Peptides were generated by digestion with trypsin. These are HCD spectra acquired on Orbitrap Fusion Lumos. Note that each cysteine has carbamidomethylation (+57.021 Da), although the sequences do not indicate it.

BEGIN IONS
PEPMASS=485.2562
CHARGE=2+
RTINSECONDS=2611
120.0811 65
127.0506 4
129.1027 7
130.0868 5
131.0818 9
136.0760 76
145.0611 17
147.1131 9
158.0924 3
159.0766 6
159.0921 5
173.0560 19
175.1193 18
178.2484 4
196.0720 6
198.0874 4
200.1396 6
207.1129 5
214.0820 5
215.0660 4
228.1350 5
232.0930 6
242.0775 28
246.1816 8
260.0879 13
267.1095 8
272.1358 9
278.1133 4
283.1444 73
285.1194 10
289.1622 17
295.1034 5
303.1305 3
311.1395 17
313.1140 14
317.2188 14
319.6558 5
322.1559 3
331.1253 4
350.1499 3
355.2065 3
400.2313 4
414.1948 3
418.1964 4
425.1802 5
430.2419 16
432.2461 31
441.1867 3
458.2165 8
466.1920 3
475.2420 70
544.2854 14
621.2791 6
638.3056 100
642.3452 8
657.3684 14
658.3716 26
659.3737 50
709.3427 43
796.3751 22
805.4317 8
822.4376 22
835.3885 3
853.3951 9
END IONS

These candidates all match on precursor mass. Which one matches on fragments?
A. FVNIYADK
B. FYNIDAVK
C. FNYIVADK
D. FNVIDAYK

Option B, FYNIDAVK.

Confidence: 99%
Peak annotations: 120.0811 imm F | 129.1027 y(1)-H2O | 130.0868 y(1)-NH3 | 136.0760 imm Y | 147.1131 y(1) | 246.1816 y(2) | 283.1444 a(2) | 311.1395 b(2) | 317.2188 y(3) | 425.1802 b(3) | 432.2461 y(4) | 642.3452 y(6)-NH3 | 659.3737 y(6) | 822.4376 y(7)
Likely interfering peptide: DGSAYWNR [z=2] - 173.0560 b(2) | 175.1193 y(1) | 260.0879 b(3) | 289.1622 y(2) | 331.1253 b(4) | 475.2420 y(3) | 638.3056 y(4) | 709.3427 y(5) | 796.3751 y(6) | 853.3951 y(7)